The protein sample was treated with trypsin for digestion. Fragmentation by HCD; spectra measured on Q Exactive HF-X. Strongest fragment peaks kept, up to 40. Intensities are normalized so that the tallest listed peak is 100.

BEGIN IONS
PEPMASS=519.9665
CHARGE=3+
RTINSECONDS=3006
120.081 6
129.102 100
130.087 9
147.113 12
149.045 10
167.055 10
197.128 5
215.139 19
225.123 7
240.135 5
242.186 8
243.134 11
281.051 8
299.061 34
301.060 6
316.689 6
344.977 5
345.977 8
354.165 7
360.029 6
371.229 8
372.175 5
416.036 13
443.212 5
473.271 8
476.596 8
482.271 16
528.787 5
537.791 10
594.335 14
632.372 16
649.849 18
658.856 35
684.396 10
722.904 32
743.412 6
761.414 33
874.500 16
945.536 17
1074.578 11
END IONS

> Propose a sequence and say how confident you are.
1) IKELEAIESRLEK (confident)

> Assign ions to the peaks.
129.102 (y1-H2O), 658.856 (y11++), 761.414 (y6), 722.904 (y12++), 215.139 (internal EL-CO), 649.849 (y11-H2O++), 945.536 (y8), 482.271 (y12+++), 874.500 (y7), 632.372 (y5), 594.335 (y10++), 147.113 (y1), 243.134 (internal EL), 1074.578 (y9), 537.791 (y9++), 684.396 (b6), 130.087 (y1-NH3), 371.229 (b3), 473.271 (y8++), 242.186 (b2), 354.165 (internal ELE-H2O), 225.123 (internal EL-H2O), 316.689 (y5++), 528.787 (y9-H2O++), 372.175 (internal ELE), 443.212 (internal ELEA)